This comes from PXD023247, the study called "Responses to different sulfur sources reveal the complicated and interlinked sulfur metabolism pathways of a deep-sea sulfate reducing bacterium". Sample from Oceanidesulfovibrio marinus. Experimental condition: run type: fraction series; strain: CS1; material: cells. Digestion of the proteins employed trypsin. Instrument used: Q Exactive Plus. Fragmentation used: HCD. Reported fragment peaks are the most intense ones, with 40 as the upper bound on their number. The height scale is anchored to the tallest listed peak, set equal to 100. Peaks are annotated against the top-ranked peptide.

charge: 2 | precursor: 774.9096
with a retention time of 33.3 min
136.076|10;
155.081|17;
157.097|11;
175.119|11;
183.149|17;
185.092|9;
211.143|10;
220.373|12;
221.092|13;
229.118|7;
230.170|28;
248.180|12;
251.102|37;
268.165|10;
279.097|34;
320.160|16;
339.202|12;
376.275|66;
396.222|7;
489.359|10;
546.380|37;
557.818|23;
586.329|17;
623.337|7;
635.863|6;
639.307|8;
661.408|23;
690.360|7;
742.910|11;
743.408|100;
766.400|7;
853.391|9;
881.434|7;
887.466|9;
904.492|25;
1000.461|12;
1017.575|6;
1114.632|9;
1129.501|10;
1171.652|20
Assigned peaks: 376.28 -> y1 +K[TMT6plex]; 489.36 -> y2 +I; 546.38 -> y3 +G; 661.41 -> y4 +D; 904.49 -> y6 +QD; 1017.58 -> y7 +L; 1114.63 -> y8 +P; 557.82 -> y8²⁺; 1171.65 -> y9 +G; 586.33 -> y9²⁺; 635.86 -> y10²⁺ +V; 279.10 -> b2 +DY; 887.47 -> y6-NH3; 251.10 -> a2; 766.40 -> parent-NH3²⁺; 155.08 -> int(GP); 157.10 -> int(VG); 183.15 -> int(PL-CO); 211.14 -> int(PL); 268.17 -> int(GPL); 320.16 -> int(YVG); 339.20 -> int(PLQ); 396.22 -> int(GPLQ); 136.08 -> imm. Y; 230.17 -> intact tag
Suggested sequence: DYVGPLQDDGIK[TMT6plex]
Confidence: 99%
PTMs: a TMT 6/10/11-plex tag on K12
Calculated monoisotopic mass: 1547.8034 Da
Matched intensity: 67%
Backbone bonds with an ion: 9 of 11
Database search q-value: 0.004
Species: Oceanidesulfovibrio marinus
Neutral mass: 1547.805 Da